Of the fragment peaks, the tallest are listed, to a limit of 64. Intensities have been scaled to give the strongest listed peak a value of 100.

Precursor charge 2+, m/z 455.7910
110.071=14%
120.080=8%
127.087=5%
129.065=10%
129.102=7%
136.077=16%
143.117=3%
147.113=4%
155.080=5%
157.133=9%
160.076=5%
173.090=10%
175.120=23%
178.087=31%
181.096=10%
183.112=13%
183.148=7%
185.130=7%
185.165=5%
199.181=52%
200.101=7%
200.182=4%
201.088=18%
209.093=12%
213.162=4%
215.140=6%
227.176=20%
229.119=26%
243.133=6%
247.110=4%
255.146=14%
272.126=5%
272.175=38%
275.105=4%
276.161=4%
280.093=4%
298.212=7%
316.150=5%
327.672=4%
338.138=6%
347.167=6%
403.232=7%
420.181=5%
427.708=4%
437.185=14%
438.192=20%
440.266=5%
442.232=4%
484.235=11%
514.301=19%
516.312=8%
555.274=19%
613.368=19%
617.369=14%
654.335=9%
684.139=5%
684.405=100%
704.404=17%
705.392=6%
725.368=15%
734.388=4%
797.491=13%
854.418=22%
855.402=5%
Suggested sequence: IIAVLEPR
How sure: 98%
Other possibilities: none found
Formula: C42H75N11O11 | Explained intensity: 38% | Bonds covered: 6 of 7
Assigned peaks: y1 175.120, a2 199.181, b2 227.176, y2-NH3 255.146, y2 272.175, b3 298.212, y4 514.301, y5 613.368, y6 684.405, y7 797.491

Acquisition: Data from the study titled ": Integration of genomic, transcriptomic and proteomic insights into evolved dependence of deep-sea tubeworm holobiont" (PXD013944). Metaproteomic profiling of the symbiont-bearing trophosome of a methane-seep tubeworm, integrated with symbiont genome and holobiont transcriptome data, to study host-symbiont interdependence. Trophosome tissue from three individuals served as replicates; there are no experimental treatment groups. Sample conditions: organism: Paraescarpia echinospica with endosymbiont; material: trophosome; setting: deep-sea cold seep. The digesting enzyme was trypsin. Analysis was carried out on LTQ Orbitrap.